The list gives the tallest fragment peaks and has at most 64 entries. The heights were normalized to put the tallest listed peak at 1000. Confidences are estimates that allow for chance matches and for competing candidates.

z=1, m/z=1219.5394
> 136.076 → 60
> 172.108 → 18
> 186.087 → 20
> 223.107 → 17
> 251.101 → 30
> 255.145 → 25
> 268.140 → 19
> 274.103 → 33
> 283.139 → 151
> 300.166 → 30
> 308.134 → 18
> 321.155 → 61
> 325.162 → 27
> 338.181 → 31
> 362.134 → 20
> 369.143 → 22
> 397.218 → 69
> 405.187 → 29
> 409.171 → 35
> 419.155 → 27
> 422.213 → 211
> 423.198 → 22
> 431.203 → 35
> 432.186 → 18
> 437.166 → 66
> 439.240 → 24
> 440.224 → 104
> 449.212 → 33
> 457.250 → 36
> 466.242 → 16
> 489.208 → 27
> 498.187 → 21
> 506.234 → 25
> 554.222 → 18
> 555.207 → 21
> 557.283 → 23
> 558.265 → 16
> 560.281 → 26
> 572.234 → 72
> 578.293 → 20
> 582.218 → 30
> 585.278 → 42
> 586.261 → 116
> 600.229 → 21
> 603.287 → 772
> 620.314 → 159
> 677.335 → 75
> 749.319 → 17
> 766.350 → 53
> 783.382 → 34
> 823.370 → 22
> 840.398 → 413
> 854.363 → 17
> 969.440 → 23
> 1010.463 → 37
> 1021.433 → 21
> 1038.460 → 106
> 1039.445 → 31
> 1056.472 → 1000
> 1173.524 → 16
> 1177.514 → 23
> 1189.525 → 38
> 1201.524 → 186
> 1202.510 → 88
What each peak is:
immonium Y: 136.076
int GQ: 186.087
a2: 223.107
b2: 251.101
int SEG: 274.103
int PGQ: 283.139
y2: 338.181
a4: 409.171
b4: 437.166
int PGQR: 439.240
y3: 466.242
a5: 572.234
b5-H2O: 582.218
b5: 600.229
y5-NH3: 603.287
y5: 620.314
y6-NH3: 766.350
y6: 783.382
y7-NH3: 823.370
y7: 840.398
y8: 969.440
a9: 1010.463
b9-NH3: 1021.433
b9: 1038.460
y9-NH3: 1039.445
y9: 1056.472
precursor-H2O: 1201.524
precursor-NH3: 1202.510
Matches:
1. YSEGYPGQRY - 0.99
Mods: none; Elemental formula: C55H74N14O18; Monoisotopic mass: 1218.5306 Da; Precursor mass error: +1.3 ppm; Backbone bonds with an ion: 8 of 9; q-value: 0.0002; Source protein: Serine hydroxymethyltransferase, cytosolic (SHMT1, P34896); Residues: 73-82; Protein's organism: Homo sapiens; Stretches of unproven order: P6-G7

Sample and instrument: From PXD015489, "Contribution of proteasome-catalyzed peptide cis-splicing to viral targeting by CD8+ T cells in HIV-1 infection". Organism: Homo sapiens. Experimental condition: strain: C8166; material: T cell line cells; treatment: uninfected; extract: HLA class I-bound peptides (W6/32 immunoprecipitation). The experiment did not involve protease digestion of the sample. The instrument used was Orbitrap Fusion Lumos.